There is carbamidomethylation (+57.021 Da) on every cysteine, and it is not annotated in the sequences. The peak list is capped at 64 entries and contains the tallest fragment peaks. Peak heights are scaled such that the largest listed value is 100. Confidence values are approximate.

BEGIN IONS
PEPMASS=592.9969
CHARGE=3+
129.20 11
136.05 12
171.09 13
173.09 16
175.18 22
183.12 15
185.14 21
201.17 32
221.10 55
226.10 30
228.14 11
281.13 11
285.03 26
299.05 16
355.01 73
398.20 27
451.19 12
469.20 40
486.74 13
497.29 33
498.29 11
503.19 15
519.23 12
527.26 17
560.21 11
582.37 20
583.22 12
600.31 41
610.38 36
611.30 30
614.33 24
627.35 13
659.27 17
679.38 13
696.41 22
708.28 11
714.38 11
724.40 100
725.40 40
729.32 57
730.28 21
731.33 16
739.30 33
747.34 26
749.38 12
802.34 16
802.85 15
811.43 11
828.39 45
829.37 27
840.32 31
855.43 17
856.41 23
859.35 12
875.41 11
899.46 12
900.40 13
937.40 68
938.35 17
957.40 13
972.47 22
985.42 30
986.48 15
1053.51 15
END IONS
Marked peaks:
  136.05 Imm-Y
  228.14 y2-H2O
  398.20 b3
  497.29 b4
  498.29 b4 isotope
  527.26 y9^2+
  582.37 a5
  610.38 b5
  696.41 a6 or y6-H2O
  714.38 y6
  724.40 b6
  725.40 b6 isotope
  747.34 y13^2+
  811.43 y14^2+ or y7-NH3
  828.39 y7
  829.37 y7 isotope
  1053.51 y9
Call: RQIVLNPQNTFYGVK
Reliability: confident, 99%
Modified residues: none | Formula: C81H129N23O22 | Calculated mass: 1775.9683 Da | Precursor mass error: +0.3 ppm | Bonds covered: 7 of 14 | Source protein: Chaperone protein DnaK (dnaK, Q10XJ2) | Protein positions: 56-70 | Protein's organism: Trichodesmium erythraeum

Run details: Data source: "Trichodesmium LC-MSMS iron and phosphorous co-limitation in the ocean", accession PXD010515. Biological source: Trichodesmium erythraeum IMS101. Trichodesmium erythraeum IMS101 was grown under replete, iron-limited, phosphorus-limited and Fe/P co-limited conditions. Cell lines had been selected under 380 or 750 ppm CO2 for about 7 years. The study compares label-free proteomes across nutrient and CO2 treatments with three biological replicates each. Sample details: strain: IMS101. The peptides result from digestion with trypsin. Spectrometer: Orbitrap Fusion. Fragment masses are of low resolution, good to about 0.5 m/z.